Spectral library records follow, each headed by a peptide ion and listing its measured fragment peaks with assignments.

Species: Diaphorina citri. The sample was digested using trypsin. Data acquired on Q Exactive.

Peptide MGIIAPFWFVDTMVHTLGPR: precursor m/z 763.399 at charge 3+
159.092	25	W immonium
169.097	12	internal AP
189.069	64	b2
199.181	8	?
217.134	52	internal PF-CO
245.128	64	internal PF
260.106	20	?
274.159	22	a3
284.198	18	internal GII
302.153	100	b3
306.161	23	internal FW-CO
316.166	12	internal APF
328.169	15	?
329.192	23	y3
334.156	27	internal FW
345.196	22	?
355.234	18	internal GIIA
373.189	43	?
387.243	13	a4
413.194	7	?
415.235	11	b4
431.209	53	internal PFW
433.223	8	internal WFV
442.276	15	y4
458.280	16	?
474.251	9	?
481.221	10	internal FWF
502.245	15	internal APFW
543.327	19	y5
550.280	18	?
578.278	22	internal PFWF
601.968	8	?
613.323	9	y11++
625.654	8	?
649.321	9	?
677.341	14	internal PFWFV
679.350	7	?
680.385	50	y6
686.857	25	y12++
716.236	8	?
748.387	9	?
771.387	9	y13-NH3++
779.457	34	y7
779.893	27	y13++
792.373	11	internal PFWFVD
853.432	25	y14++
892.945	15	y15-H2O++
901.956	47	y15++
902.453	65	y15++ isotope
910.493	32	y8
911.508	7	?
937.486	38	y16++
937.971	27	?
994.510	8	y9-NH3
1011.539	53	y9
1109.568	8	?
1126.565	85	y10
1225.634	93	y11
1372.700	81	y12
1545.734	10	?
1558.797	41	y13
1705.846	11	y14
1708.934	8	?
1802.914	11	y15
Match probability: 99%

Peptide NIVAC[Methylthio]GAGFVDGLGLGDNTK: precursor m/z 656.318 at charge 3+
136.076	72	?
143.118	20	?
147.112	24	y1
155.118	14	?
159.091	18	?
171.113	16	?
175.119	25	?
183.112	19	?
187.108	14	?
187.144	37	?
197.128	26	?
200.139	100	a2
201.123	16	?
215.103	14	?
215.139	28	?
227.175	14	?
228.098	14	?
228.134	57	b2
233.164	20	?
235.144	61	?
243.133	18	?
261.158	15	?
263.139	23	?
268.164	14	?
272.123	14	internal VDG
327.201	20	b3
334.177	14	?
361.198	25	?
375.236	14	?
488.317	16	?
533.286	20	?
534.253	59	y5
589.313	13	?
601.406	21	?
604.263	15	b6
605.949	14	?
629.401	13	?
640.851	16	?
647.334	17	y6
684.366	18	?
687.319	15	y7-NH3
702.386	19	?
704.356	92	y7
711.346	13	?
774.406	17	?
804.395	15	?
804.907	14	?
858.491	22	?
860.947	19	?
874.467	24	y9
876.468	36	?
896.968	16	?
905.530	16	?
909.470	15	?
927.975	15	?
929.531	18	?
989.486	34	y10
994.484	14	?
1028.610	15	?
1047.619	34	?
1088.548	20	y11
1143.638	19	?
1318.508	15	?
1370.511	14	?
Match probability: 99%

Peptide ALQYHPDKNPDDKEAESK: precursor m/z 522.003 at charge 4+
147.113	32	y1
153.102	10	?
154.050	20	?
157.134	100	a2
166.062	11	?
175.119	17	?
189.087	47	?
211.996	10	?
216.136	12	y2-H2O
217.082	54	?
226.119	15	?
234.145	55	y2
244.129	13	?
252.109	11	?
263.487	13	?
264.134	14	?
274.119	20	?
284.103	14	?
291.013	17	?
301.130	33	?
319.127	12	?
341.184	12	internal PDK
346.184	16	y6++
384.168	22	?
402.217	17	?
403.699	20	y7++
411.177	21	?
412.161	17	?
429.189	17	internal QYH
434.225	22	y4
438.194	14	?
455.223	24	internal PDKN
502.259	18	?
509.741	27	y9++
537.772	30	?
563.270	30	y5
572.795	18	?
573.292	39	?
573.795	48	b10-H2O++
608.312	21	?
608.812	49	?
628.294	17	?
628.623	38	?
664.330	24	?
672.312	17	?
673.329	75	?
736.849	36	y13++
805.378	20	y14++
806.396	30	y7
864.809	15	?
1018.473	37	y9
1153.655	17	?
1473.655	17	?
2090.790	20	?
Match probability: 99%

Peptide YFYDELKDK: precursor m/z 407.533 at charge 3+
86.097	14	L/I immonium
88.305	1	?
91.055	8	?
103.291	2	?
104.989	1	?
107.049	2	?
107.353	2	?
108.119	2	?
110.071	3	?
119.049	8	?
120.081	40	F immonium
129.102	18	y1-H2O
130.086	4	y1-NH3
136.076	100	Y immonium
147.044	4	?
147.113	4	y1
199.163	2	?
217.080	2	internal DE-CO
233.092	3	?
242.187	2	internal LK
244.165	2	?
245.076	3	internal DE
251.103	3	internal YD-CO
262.139	5	y2
279.098	3	internal YD
283.143	17	a2
284.151	2	?
341.110	2	?
390.235	4	y3
455.729	4	y7++
503.319	2	y4
552.831	2	?
632.363	3	y5
747.385	9	y6
789.901	2	?
910.441	4	y7
Match probability: 99%